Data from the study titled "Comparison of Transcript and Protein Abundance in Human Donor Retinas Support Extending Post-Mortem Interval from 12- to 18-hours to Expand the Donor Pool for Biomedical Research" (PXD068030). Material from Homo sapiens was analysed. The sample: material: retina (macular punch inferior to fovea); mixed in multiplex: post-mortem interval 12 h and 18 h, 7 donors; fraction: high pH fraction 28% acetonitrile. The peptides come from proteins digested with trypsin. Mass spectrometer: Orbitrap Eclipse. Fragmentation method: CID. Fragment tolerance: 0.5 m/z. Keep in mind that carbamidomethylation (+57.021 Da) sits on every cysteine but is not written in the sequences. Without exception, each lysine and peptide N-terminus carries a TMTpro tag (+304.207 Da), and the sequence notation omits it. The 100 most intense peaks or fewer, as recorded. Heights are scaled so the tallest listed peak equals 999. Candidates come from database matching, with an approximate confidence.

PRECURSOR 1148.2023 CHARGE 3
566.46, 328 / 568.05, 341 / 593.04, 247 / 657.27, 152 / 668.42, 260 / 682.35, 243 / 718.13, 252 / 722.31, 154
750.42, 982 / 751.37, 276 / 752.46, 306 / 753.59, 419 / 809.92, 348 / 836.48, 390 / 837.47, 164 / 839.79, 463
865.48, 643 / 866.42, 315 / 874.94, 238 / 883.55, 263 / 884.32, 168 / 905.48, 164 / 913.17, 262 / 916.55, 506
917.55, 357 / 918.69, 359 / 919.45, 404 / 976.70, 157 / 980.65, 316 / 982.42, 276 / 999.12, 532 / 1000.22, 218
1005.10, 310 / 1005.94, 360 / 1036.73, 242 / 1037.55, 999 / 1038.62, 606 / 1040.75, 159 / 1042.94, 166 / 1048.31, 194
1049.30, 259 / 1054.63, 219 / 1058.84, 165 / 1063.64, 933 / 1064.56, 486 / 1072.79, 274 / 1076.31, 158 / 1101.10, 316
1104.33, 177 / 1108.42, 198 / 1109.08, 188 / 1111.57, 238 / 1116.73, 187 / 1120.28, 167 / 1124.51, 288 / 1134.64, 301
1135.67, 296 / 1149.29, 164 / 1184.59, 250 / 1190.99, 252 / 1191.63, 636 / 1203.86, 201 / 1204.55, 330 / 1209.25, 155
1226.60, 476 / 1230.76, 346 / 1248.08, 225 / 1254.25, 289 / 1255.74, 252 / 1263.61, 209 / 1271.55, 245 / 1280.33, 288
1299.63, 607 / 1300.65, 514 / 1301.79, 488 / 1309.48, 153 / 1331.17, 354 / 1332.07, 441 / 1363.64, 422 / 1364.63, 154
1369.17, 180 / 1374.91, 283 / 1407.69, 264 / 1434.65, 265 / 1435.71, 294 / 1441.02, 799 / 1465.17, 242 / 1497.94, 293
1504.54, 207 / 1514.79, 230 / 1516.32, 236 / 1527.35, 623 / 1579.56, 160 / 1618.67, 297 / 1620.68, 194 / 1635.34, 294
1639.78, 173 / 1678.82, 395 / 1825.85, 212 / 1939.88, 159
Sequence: LTYAYFAGGDAGDAFDGFDFGDDPSDK 0.99
Calculated mass: 3441.5810 Da; Precursor error: +1.2 ppm; Share of listed intensity explained: 48%; Bond coverage: 20 of 26; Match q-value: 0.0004; From protein: Fibrinogen gamma chain (FGG, P02679); Position in protein: 302-328; Order taken from the database: L1-Y3, G9-D10, D13-A14, P24-S25, D26-K27
Labelled peaks: y2 (566.46), y4 (750.42), y5 (865.48), y6 (980.65), y7 (1037.55), y8 (1184.59), y8 2+ (593.04), y9 (1299.63), y11 2+ (752.46), y12 (1618.67), y12 2+ (809.92), y13 2+ (883.55), y15 2+ (976.70), y16 2+ (1005.10), y17 2+ (1040.75), y21 2+ (1190.99), b3 (682.35), b4 (753.59), b5 (916.55), b6 (1063.64), b7 (1134.64), b8 (1191.63), b10 (1363.64), b11 (1434.65), b14 2+ (839.79), b15 2+ (913.17), b16 (1939.88), b17 2+ (999.12), b18 2+ (1072.79), b20 2+ (1203.86), b7-H2O (1116.73), y4 iso1 (751.37), y5 iso1 (866.42), b5 iso1 (917.55), y7 iso1 (1038.62), b6 iso1 (1064.56), y9 iso1 (1300.65), b10 iso1 (1364.63), b11 iso1 (1435.71)